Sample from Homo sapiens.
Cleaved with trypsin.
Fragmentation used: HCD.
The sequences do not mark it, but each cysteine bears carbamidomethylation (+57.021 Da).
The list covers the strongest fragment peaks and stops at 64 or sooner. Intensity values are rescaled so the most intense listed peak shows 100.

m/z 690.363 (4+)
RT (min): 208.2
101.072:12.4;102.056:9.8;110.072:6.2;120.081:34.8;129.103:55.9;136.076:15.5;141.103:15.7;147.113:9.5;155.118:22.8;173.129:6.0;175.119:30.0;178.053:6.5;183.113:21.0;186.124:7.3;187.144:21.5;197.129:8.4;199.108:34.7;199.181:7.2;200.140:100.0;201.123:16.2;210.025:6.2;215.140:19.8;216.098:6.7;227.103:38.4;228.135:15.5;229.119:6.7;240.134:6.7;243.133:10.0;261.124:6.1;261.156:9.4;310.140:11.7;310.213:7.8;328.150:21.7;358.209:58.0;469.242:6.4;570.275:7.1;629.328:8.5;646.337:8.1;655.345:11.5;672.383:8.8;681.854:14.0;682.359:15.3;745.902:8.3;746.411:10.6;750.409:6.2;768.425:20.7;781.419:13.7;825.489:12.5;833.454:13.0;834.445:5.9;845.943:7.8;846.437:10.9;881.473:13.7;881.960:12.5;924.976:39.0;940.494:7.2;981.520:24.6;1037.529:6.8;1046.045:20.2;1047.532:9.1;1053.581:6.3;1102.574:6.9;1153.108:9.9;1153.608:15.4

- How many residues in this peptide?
  Residue count: 24.

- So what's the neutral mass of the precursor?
  That works out to 2757.423 Da: (m/z − 1.00728) × 4.

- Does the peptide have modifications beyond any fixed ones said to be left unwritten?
  No reportable modification.

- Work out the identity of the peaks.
  175.119 y1, 646.337 y10^2+, 681.854 y11^2+, 745.902 y12^2+, 781.419 y13^2+, 845.943 y14^2+, 924.976 y16^2+, 981.520 y17^2+, 1046.045 y18^2+, 1102.574 y19^2+, 1153.108 y20^2+, 228.135 b2, 1037.529 y18-NH3^2+, 200.140 a2, 310.140 PET-H2O internal, 328.150 PET internal, 570.275 PETLE internal, 102.056 imm. E, 120.081 imm. F, 682.359 y11^2+ iso1, 1153.608 y20^2+ iso1

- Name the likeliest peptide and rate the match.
  NIPETLELSAEAKAALLEFEERER, probability 0.99

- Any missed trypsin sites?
  missed=2; after K13 and R22.

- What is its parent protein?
  RNA-binding protein 33 (RBM33, Q96EV2), residues 241 to 264.

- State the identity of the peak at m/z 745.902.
  The signal at m/z 745.902 is annotated y12^2+: the last 12 residues (KAALLEFEERER), charge 2+.

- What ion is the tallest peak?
  The peak at m/z 200.140 is a2: the first 2 residues (NI), charge 1+, minus CO.